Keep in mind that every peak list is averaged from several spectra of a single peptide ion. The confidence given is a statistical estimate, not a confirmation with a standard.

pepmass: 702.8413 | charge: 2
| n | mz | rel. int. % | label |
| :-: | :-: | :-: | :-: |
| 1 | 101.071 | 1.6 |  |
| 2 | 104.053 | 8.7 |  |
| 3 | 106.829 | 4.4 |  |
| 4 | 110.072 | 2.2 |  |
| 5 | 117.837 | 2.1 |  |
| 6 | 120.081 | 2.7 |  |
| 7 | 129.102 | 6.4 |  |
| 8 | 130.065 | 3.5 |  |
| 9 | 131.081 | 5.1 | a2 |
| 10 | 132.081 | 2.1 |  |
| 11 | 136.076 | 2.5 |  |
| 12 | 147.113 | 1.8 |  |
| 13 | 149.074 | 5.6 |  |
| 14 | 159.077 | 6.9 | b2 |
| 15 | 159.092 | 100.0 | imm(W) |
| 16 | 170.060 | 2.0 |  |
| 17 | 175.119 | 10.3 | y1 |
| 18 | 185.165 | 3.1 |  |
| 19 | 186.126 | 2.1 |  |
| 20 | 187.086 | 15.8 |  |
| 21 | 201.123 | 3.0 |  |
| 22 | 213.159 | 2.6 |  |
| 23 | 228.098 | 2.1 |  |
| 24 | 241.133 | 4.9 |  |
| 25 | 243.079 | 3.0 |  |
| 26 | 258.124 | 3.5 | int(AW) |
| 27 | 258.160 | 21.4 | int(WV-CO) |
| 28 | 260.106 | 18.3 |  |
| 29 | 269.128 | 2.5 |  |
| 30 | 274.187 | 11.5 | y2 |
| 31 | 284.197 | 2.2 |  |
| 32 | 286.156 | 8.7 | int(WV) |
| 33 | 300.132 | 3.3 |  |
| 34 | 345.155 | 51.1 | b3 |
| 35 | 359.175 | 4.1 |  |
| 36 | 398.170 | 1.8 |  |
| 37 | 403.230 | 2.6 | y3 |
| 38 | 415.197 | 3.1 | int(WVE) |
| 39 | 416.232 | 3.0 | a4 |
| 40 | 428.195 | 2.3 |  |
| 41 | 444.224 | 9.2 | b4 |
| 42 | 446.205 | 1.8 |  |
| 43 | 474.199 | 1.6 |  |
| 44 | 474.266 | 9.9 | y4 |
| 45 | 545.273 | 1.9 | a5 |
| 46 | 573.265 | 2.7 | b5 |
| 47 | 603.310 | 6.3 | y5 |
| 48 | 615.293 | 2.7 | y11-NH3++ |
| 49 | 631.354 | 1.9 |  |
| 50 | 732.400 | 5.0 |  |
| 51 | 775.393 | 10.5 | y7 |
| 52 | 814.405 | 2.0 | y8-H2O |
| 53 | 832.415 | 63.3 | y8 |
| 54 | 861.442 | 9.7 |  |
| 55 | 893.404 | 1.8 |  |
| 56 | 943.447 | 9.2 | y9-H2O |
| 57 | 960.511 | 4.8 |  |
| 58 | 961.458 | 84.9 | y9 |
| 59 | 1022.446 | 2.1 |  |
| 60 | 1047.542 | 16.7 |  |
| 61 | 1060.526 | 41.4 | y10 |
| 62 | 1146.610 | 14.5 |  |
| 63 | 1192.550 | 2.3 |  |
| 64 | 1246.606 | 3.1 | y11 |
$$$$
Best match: SAWVEGATEAEVR (confident)
PTMs: none
Formula: C60H93N17O22
Calculated monoisotopic mass: 1403.6681 Da
Matched intensity: 73%
Bonds covered: 10 of 12
Organism: Escherichia coli
Stretches of unproven order: S1-A2, A7-T8

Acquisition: The sample originates from Escherichia coli. Ion dissociation was performed by HCD.